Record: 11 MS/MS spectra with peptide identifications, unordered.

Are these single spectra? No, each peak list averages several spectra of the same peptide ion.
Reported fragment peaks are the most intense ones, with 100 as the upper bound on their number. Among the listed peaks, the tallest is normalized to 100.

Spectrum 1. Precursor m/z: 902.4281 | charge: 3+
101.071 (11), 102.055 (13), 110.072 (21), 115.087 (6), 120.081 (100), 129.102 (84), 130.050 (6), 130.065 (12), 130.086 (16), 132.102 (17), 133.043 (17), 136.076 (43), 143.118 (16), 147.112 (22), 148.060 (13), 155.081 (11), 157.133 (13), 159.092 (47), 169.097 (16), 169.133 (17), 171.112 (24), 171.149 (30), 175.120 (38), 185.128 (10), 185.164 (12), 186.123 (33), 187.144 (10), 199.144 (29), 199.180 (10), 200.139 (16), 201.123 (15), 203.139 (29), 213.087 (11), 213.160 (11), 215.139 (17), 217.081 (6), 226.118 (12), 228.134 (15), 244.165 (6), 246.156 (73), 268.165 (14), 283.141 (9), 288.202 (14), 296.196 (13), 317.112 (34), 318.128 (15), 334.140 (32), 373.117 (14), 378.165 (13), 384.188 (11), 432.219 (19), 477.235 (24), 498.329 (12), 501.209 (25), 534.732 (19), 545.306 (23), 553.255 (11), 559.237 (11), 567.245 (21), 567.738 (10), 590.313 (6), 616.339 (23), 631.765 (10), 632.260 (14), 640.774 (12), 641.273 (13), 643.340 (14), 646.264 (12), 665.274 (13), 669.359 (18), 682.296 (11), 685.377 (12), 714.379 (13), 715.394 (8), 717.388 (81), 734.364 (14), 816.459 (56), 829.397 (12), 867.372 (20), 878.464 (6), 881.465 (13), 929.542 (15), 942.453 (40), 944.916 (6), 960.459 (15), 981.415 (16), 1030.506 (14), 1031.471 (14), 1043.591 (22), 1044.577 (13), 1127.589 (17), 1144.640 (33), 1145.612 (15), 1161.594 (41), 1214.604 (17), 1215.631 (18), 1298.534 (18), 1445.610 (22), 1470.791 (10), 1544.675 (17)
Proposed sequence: HVANMENANSTEFVPDC(+57.02)KYPVVAL
Probability: 90%
Formula: C118H181N31O38S2
Calculated mass: 2704.2625 Da
Taxon: Escherichia coli
Explained peaks: 132.102: y1, 203.139: y2, 498.329: y5, 1161.594: y10, 553.255: b5, 682.296: b6, 867.372: b8, 981.415: b9, 534.732: b10²⁺, 1298.534: b12, 1445.610: b13, 1544.675: b14, 185.128: y2-H2O, 665.274: b6-NH3, 640.774: b12-H2O²⁺, 296.196: int PVV, 318.128: int STE, 373.117: int PDC(+57.02), 378.165: int TEF, 477.235: int TEFV, 501.209: int PDC(+57.02)K, 102.055: immonium E, 110.072: immonium H, 120.081: immonium F, 133.043: immonium C(cam), 136.076: immonium Y, 641.273: b12-H2O²⁺ iso1

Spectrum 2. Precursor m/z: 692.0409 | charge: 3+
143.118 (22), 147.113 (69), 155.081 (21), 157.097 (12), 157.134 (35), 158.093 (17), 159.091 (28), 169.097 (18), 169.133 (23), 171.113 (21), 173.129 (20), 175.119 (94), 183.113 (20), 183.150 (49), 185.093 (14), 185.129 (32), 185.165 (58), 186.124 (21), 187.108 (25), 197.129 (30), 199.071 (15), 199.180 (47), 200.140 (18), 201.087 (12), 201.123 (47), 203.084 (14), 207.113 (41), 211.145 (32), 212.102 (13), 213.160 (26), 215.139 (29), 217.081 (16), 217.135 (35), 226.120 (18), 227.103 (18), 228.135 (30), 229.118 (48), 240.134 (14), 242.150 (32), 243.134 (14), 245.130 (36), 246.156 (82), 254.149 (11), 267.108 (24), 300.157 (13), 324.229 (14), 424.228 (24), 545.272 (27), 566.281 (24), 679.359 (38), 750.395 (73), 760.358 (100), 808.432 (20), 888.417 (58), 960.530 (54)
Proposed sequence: HEWLIAPLLLQGSASPDAR
Probability: 99%
Formula: C94H148N26O27
Calculated mass: 2073.1007 Da
Taxon: Escherichia coli
Explained peaks: 175.119: y1, 246.156: y2, 545.272: y5, 760.358: y8, 888.417: y9, 267.108: b2, 566.281: b4, 679.359: b5, 750.395: b6, 424.228: b7²⁺, 960.530: b8, 158.093: y1-NH3, 324.229: int PLL, 159.091: immonium W

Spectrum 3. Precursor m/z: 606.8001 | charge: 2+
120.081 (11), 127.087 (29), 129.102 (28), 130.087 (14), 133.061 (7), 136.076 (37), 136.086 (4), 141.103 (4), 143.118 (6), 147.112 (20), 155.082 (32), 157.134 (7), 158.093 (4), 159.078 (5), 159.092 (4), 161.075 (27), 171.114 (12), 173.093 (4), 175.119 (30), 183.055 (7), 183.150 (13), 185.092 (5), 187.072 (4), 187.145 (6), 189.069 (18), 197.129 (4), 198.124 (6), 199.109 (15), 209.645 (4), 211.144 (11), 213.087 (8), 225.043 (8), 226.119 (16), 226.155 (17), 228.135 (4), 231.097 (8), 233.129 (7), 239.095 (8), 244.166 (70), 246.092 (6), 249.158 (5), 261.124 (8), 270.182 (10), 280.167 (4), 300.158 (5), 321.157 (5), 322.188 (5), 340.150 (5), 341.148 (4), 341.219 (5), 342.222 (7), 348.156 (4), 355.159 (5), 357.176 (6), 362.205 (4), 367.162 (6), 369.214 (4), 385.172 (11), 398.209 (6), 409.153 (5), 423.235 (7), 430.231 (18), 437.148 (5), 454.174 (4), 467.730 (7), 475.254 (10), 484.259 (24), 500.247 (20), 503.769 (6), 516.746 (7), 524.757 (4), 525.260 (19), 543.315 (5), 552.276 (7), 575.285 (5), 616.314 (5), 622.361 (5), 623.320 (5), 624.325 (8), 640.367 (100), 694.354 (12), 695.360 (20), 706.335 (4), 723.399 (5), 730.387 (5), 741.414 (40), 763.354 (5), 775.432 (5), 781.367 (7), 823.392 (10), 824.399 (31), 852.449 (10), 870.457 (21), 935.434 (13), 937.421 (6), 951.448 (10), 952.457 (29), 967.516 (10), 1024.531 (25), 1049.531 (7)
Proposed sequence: GMGPETPLGEPK
Probability: 99%
Formula: C52H85N13O18S
Calculated mass: 1211.5856 Da
Taxon: Escherichia coli
Explained peaks: 147.112: y1, 244.166: y2, 430.231: y4, 543.315: y5, 640.367: y6, 741.414: y7, 870.457: y8, 967.516: y9, 484.259: y9²⁺, 1024.531: y10, 189.069: b2, 246.092: b3, 129.102: y1-H2O, 130.087: y1-NH3, 226.155: y2-H2O, 622.361: y6-H2O, 723.399: y7-H2O, 362.205: y7-H2O²⁺, 852.449: y8-H2O, 475.254: y9-H2O²⁺, 503.769: y10-H2O²⁺, 454.174: b5-H2O, 161.075: a2, 300.158: int LGE, 369.214: int TPLG, 385.172: int GPET

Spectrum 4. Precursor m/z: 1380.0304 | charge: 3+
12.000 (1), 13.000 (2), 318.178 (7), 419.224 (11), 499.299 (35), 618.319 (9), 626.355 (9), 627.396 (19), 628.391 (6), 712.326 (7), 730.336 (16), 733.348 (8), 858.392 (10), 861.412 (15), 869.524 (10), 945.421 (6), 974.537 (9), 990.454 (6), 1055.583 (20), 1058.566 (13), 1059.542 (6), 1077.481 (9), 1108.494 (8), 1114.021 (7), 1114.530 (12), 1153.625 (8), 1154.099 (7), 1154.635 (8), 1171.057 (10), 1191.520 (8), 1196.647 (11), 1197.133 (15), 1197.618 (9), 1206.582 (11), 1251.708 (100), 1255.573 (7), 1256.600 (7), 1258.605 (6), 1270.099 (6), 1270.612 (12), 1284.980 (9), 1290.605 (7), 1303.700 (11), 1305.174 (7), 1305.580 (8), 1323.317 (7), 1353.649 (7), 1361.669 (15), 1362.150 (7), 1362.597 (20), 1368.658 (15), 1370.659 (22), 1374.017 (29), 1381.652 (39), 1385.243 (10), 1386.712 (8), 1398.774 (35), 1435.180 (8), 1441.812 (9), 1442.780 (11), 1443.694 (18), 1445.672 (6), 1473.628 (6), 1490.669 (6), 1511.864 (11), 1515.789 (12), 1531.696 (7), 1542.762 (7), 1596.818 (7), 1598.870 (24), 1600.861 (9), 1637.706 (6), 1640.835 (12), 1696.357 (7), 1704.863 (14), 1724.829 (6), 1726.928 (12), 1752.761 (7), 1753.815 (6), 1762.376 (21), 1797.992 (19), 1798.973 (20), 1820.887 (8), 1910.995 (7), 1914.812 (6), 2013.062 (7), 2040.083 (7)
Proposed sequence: GLDSNKDQSYFLYTLSHEQ(+0.98)IAQSLFPVGELEKPQVR
Probability: 95%
Formula: C186H285N47O60
Calculated mass: 4137.0695 Da
Taxon: Escherichia coli
Explained peaks: 499.299: y4, 627.396: y5, 869.524: y7, 1055.583: y9, 1154.635: y10, 1251.708: y11, 626.355: y11²⁺, 1398.774: y12, 1511.864: y13, 1598.870: y14, 1726.928: y15, 1797.992: y16, 1910.995: y17, 2040.083: y18, 1153.625: y20²⁺, 1197.133: y21²⁺, 1515.789: y26²⁺, 1640.835: y28²⁺, 1704.863: y29²⁺, 1762.376: y30²⁺, 1284.980: y33³⁺, 1323.317: y34³⁺, 730.336: b7, 858.392: b8, 945.421: b9, 1108.494: b10, 1255.573: b11, 1368.658: b12, 1531.696: b13, 1114.530: b19²⁺, 1171.057: b20²⁺, 1206.582: b21²⁺, 1270.612: b22²⁺, 1370.659: b24²⁺, 1696.357: y29-NH3²⁺, 1753.815: y30-NH3²⁺, 712.326: b7-H2O, 1305.580: b23-NH3²⁺, 1361.669: b24-H2O²⁺, 1362.150: b24-NH3²⁺, 1435.180: b25-H2O²⁺, 1374.017: precursor-H2O³⁺, 628.391: y5 iso1, 1197.618: y21²⁺ iso1, 1798.973: y16 iso1

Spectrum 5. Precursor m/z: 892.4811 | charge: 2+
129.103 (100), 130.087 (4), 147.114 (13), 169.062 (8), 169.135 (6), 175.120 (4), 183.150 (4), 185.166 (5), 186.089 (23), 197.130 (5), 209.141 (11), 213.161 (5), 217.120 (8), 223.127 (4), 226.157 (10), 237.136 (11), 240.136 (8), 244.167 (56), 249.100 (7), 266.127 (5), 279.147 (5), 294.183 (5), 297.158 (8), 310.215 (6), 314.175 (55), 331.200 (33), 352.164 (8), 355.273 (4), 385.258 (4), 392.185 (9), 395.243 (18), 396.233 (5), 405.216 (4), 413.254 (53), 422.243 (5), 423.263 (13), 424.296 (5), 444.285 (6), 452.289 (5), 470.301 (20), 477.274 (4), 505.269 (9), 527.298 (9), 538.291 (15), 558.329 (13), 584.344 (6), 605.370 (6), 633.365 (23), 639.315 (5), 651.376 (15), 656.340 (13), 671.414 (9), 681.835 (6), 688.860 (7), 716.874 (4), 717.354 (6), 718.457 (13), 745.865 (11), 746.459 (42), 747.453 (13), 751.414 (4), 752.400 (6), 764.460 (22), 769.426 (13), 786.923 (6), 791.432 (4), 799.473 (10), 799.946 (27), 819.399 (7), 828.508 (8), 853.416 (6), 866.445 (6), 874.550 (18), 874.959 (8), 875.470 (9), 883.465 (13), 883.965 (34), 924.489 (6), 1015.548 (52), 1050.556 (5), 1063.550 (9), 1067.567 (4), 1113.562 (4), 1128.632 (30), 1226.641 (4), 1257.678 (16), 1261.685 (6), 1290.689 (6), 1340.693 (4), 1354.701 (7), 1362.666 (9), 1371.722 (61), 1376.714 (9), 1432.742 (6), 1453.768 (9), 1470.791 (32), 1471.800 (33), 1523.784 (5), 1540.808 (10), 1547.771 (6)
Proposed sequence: GQKVNEISEQLNLSPK
Probability: 99%
Formula: C76H130N22O27
Calculated mass: 1782.9476 Da
Taxon: Escherichia coli
Explained peaks: 147.114: y1, 244.167: y2, 331.200: y3, 444.285: y4, 558.329: y5, 671.414: y6, 799.473: y7, 1015.548: y9, 1128.632: y10, 1257.678: y11, 1371.722: y12, 1470.791: y13, 799.946: y14²⁺, 186.089: b2, 413.254: b4, 527.298: b5, 656.340: b6, 769.426: b7, 1113.562: b10, 1226.641: b11, 1340.693: b12, 1453.768: b13, 1540.808: b14, 129.103: y1-H2O, 130.087: y1-NH3, 226.157: y2-H2O, 1354.701: y12-NH3, 791.432: y14-NH3²⁺, 169.062: b2-NH3, 297.158: b3-NH3, 395.243: b4-H2O, 639.315: b6-NH3, 751.414: b7-H2O, 752.400: b7-NH3, 1523.784: b14-NH3, 385.258: a4, 1471.800: y13 iso1

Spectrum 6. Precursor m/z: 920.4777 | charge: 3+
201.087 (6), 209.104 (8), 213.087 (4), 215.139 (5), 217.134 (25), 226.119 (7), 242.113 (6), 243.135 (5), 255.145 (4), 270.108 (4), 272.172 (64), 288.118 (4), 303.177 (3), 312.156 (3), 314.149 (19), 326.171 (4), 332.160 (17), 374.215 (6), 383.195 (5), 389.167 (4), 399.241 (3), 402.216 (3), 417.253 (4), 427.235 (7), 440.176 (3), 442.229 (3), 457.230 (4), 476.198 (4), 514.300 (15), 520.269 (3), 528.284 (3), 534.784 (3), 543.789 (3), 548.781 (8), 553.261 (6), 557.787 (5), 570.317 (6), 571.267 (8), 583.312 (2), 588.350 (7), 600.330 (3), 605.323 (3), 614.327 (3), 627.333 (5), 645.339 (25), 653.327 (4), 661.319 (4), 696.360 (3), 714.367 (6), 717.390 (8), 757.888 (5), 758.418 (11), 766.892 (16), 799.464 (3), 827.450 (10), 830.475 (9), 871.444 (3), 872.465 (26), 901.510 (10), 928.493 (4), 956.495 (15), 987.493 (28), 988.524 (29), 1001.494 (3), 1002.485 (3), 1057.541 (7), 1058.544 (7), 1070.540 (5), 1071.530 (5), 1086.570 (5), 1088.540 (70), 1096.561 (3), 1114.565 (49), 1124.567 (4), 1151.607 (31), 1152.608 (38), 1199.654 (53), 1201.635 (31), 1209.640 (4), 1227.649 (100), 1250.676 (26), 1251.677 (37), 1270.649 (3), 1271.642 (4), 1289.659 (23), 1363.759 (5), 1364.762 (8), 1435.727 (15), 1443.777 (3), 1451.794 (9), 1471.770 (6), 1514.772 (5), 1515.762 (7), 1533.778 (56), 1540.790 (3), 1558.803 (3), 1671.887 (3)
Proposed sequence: GRGWLGSLETGLPFSITDNLMLEPR
Probability: 99%
Formula: C123H195N33O37S
Calculated mass: 2758.4112 Da
Explained peaks: 272.172: y2, 514.300: y4, 645.339: y5, 758.418: y6, 872.465: y7, 987.493: y8, 1088.540: y9, 1201.635: y10, 1435.727: y12, 766.892: y13²⁺, 457.230: b4, 570.317: b5, 627.333: b6, 714.367: b7, 827.450: b8, 956.495: b9, 1057.541: b10, 1114.565: b11, 557.787: b11²⁺, 1227.649: b12, 614.327: b12²⁺, 1471.770: b14, 1558.803: b15, 1671.887: b16, 255.145: y2-NH3, 1070.540: y9-H2O, 1270.649: y11-H2O, 1271.642: y11-NH3, 1514.772: y13-H2O, 1515.762: y13-NH3, 757.888: y13-H2O²⁺, 1058.544: y19-NH3²⁺, 696.360: b7-H2O, 520.269: b10-H2O²⁺, 1096.561: b11-H2O, 548.781: b11-H2O²⁺, 1209.640: b12-H2O, 605.323: b12-H2O²⁺, 1540.790: b15-H2O, 799.464: a8, 928.493: a9, 1086.570: a11, 1199.654: a12, 1443.777: a14, 215.139: int IT, 243.135: int LE, 270.108: int ETG-H2O, 288.118: int ETG, 314.149: int PFS-H2O, 332.160: int PFS, 661.319: int PFSITD, 1071.530: y9-H2O iso1

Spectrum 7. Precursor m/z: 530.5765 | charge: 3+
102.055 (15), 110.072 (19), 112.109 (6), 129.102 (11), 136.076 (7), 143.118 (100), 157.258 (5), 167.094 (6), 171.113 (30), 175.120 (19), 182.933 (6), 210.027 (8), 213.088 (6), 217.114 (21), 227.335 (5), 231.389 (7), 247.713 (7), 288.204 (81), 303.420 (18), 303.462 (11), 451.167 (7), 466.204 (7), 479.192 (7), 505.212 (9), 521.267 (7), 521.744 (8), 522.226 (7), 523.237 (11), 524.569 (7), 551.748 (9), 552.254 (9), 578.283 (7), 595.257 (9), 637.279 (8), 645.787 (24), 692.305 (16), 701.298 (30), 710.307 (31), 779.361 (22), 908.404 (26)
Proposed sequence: GLETSGHESNSTQSR
Probability: 99%
Formula: C61H100N22O28
Calculated mass: 1588.7077 Da
Explained peaks: 175.120: y1, 578.283: y5, 779.361: y7, 908.404: y8, 523.237: y9²⁺, 551.748: y10²⁺, 595.257: y11²⁺, 645.787: y12²⁺, 710.307: y13²⁺, 171.113: b2, 637.279: y12-NH3²⁺, 701.298: y13-H2O²⁺, 143.118: a2, 524.569: precursor-H2O³⁺, 102.055: immonium E, 110.072: immonium H, 552.254: y10²⁺ iso1

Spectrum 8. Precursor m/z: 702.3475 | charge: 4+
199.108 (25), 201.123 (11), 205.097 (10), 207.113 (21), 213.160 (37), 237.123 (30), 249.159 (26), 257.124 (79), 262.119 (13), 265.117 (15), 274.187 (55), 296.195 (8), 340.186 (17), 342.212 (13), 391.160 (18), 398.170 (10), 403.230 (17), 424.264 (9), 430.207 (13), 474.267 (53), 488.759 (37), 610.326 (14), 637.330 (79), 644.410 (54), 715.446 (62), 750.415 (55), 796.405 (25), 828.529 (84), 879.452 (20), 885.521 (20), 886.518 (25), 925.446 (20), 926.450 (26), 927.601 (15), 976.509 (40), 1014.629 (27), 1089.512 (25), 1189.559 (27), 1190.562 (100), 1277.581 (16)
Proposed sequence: GQAIYAYVTLNHGEEPSPELYAEVR
Probability: 90%
Formula: C126H188N32O41
Calculated mass: 2805.3610 Da
Taxon: Escherichia coli
Explained peaks: 274.187: y2, 403.230: y3, 474.267: y4, 637.330: y5, 750.415: y6, 879.452: y7, 976.509: y8, 488.759: y8²⁺, 257.124: b3, 340.186: int PEL, 398.170: int YAY

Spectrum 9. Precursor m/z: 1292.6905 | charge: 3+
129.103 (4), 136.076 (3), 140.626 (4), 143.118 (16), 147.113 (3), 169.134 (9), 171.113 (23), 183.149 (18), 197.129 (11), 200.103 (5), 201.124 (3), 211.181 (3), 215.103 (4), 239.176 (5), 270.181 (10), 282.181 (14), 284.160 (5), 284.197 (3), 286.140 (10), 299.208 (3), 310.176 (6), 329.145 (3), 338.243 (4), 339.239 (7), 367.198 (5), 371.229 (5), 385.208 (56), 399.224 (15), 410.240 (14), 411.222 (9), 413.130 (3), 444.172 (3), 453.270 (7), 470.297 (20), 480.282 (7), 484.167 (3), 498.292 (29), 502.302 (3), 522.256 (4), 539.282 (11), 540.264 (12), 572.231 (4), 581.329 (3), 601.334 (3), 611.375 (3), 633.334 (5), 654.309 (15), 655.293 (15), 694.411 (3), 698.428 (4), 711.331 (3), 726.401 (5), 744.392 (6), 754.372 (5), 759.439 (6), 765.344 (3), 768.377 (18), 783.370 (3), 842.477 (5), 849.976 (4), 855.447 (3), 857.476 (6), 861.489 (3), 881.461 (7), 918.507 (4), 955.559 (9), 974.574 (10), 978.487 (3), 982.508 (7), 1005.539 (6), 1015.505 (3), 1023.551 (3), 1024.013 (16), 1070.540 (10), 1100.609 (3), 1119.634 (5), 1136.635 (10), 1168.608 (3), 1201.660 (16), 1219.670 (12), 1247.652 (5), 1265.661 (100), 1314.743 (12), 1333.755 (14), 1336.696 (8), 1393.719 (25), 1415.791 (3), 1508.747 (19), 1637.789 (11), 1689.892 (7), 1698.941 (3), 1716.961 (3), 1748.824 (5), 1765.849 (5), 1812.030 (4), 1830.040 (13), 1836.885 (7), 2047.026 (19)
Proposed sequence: GIVDIPVYPLKGYSLTIPIAQEDGAPVSTILDETYK
Probability: 99%
Formula: C179H283N39O56
Calculated mass: 3875.0496 Da
Taxon: Escherichia coli
Explained peaks: 147.113: y1, 310.176: y2, 411.222: y3, 540.264: y4, 655.293: y5, 768.377: y6, 881.461: y7, 982.508: y8, 1168.608: y10, 1265.661: y11, 633.334: y11²⁺, 1336.696: y12, 1393.719: y13, 1508.747: y14, 1637.789: y15, 1765.849: y16, 1836.885: y17, 2047.026: y19, 1024.013: y19²⁺, 1689.892: y31²⁺, 171.113: b2, 270.181: b3, 385.208: b4, 498.292: b5, 694.411: b7, 857.476: b8, 1415.791: b13, 1716.961: b16, 1830.040: b17, 129.103: y1-H2O, 522.256: y4-H2O, 1247.652: y11-H2O, 1748.824: y16-NH3, 1015.505: y19-NH3²⁺, 367.198: b4-H2O, 480.282: b5-H2O, 1698.941: b16-H2O, 849.976: b16-H2O²⁺, 1812.030: b17-H2O, 143.118: a2, 470.297: a5, 169.134: int PV-CO, 197.129: int PV, 200.103: int AQ, 201.124: int SL, 215.103: int VD, 282.181: int PIA, 284.160: int PVS, 299.208: int LKG, 329.145: int AQE, 339.239: int PLK, 410.240: int PIAQ, 444.172: int AQED, 502.302: int YPLK, 539.282: int PIAQE, 611.375: int PVSTIL, 654.309: int PIAQED, 698.428: int PVYPLK, 136.076: immonium Y

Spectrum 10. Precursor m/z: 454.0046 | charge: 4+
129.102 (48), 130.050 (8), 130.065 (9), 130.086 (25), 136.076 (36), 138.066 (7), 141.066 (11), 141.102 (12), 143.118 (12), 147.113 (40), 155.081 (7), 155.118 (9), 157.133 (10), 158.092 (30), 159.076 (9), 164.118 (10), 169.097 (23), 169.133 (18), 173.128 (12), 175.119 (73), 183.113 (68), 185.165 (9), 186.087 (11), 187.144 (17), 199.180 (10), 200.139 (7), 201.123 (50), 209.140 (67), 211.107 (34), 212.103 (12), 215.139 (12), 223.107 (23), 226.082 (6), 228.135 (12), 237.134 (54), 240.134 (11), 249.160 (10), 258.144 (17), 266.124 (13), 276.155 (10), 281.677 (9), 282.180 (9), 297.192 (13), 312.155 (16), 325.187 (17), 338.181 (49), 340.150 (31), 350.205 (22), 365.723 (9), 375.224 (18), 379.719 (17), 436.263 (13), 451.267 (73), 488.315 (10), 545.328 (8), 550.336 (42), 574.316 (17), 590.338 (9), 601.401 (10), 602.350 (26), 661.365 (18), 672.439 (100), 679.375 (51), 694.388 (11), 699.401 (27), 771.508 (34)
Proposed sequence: HQKPVPALN(+0.98)QPGGIVEK
Probability: 99%
Formula: C81H133N23O24
Calculated mass: 1811.9894 Da
Taxon: Escherichia coli
Explained peaks: 147.113: y1, 276.155: y2, 375.224: y3, 545.328: y5, 602.350: y6, 699.401: y7, 350.205: y7²⁺, 266.124: b2, 590.338: b5, 379.719: b7²⁺, 436.263: b8²⁺, 129.102: y1-H2O, 130.086: y1-NH3, 258.144: y2-H2O, 237.134: b4-H2O²⁺, 212.103: int PGG, 228.135: int GGI, 282.180: int PAL, 325.187: int PGGI

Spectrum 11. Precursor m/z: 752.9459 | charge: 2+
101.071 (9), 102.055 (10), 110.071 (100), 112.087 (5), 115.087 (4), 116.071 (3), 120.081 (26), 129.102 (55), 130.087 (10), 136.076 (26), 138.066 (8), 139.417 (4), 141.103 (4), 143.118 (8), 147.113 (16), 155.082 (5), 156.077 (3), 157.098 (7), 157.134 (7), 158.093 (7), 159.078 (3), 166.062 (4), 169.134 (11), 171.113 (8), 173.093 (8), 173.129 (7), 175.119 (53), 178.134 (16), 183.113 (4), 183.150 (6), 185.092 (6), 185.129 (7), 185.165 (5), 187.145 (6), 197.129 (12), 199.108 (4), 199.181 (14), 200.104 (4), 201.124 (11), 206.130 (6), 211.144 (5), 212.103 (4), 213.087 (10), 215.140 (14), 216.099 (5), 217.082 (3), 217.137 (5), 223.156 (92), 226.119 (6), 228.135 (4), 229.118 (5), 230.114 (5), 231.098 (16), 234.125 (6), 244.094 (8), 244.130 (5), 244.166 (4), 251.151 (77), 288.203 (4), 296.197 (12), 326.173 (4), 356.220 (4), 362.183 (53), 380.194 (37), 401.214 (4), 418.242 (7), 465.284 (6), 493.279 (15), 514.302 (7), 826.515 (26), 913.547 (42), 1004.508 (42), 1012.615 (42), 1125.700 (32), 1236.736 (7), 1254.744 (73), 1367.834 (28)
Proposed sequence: HLEIVSPVVIGSVR
Probability: 99%
Formula: C68H117N19O19
Calculated mass: 1503.8773 Da
Taxon: Escherichia coli
Explained peaks: 175.119: y1, 418.242: y4, 826.515: y8, 913.547: y9, 1012.615: y10, 1125.700: y11, 1254.744: y12, 1367.834: y13, 251.151: b2, 380.194: b3, 493.279: b4, 158.093: y1-NH3, 401.214: y4-NH3, 514.302: y5-NH3, 1236.736: y12-H2O, 362.183: b3-H2O, 223.156: a2, 465.284: a4, 143.118: int IG-CO, 157.098: int SP-CO, 169.134: int PV-CO, 171.113: int IG, 185.092: int SP, 197.129: int PV, 226.119: int GSV-H2O, 244.130: int GSV, 296.197: int PVV, 356.220: int LEI, 102.055: immonium E, 110.071: immonium H, 112.087: immonium R-NH3

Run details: Taxon: Escherichia coli. Fragment ions were generated by HCD.